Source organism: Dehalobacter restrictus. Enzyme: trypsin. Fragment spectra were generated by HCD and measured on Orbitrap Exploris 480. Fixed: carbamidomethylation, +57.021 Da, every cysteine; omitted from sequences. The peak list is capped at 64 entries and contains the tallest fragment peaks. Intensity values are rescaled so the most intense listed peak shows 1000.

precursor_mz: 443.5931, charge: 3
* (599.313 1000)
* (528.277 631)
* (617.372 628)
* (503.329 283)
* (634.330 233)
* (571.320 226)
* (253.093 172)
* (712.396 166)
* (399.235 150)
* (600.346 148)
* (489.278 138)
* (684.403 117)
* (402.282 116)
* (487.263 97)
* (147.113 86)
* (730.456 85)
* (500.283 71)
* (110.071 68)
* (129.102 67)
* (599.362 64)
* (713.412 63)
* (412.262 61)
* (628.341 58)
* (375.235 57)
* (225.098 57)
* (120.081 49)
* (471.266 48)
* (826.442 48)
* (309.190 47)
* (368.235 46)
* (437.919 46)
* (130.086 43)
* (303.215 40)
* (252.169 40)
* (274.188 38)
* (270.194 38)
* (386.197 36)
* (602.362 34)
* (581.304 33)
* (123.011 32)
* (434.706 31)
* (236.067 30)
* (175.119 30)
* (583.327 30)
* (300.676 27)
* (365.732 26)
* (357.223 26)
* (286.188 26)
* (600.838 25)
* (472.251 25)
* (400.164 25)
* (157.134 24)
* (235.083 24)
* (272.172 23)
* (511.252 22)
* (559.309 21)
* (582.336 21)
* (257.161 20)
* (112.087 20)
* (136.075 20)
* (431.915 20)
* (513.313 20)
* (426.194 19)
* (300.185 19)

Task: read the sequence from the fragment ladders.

Precursor at m/z 443.5931 and 3+, hence neutral mass 1327.757 Da.

y ladder (C-terminus first), start = water + proton (19.018):
y1 147.113: +128.095 = K
y2 303.215: +156.102 = R
y3 402.282: +99.067 = V
y4 503.329: +101.047 = T
y5 617.372: +114.043 = N
y6 730.456: +113.084 = L/I
Taking the last y ion from MH+ leaves 598.31 = an unresolved gap

b ladder (N-terminus first), start = proton (1.007):
b2 270.194: +269.187 = a gap, perhaps L/I + R
b3 399.235: +129.041 = E
b4 528.277: +129.042 = E
b5 599.313: +71.036 = A
b6 712.396: +113.083 = L/I
b7 826.442: +114.046 = N

The steps fix [gap 269.187]EEALNTVRK, where a mass stands for residues that they leave open. I and L are not distinguished.

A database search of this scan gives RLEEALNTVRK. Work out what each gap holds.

The gap of 269.187 is RL, calculated 269.185.
The whole peptide comes to 1327.757 Da, against 1327.757 measured.

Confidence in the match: secure, 99%
Marked peaks: immonium R-NH3 112.087 | y1-H2O 129.102 | y1-NH3 130.086 | y1 147.113 | y4++ 252.169 | b2 270.194 | y2-NH3 286.188 | y5-H2O++ 300.185 | y5-NH3++ 300.676 | y2 303.215 | y5++ 309.190 | y6-NH3++ 357.223 | y6++ 365.732 | b3 399.235 | y3 402.282 | precursor-NH3+++ 437.919 | int(NTVR) 471.266 | a4 500.283 | y4 503.329 | b4-NH3 511.252 | b4 528.277 | a5 571.320 | b5-H2O 581.304 | b5 599.313 | y5-H2O 599.362 | y5-NH3 600.346 | y5 617.372 | a6 684.403 | b6 712.396 | y6 730.456 | b7 826.442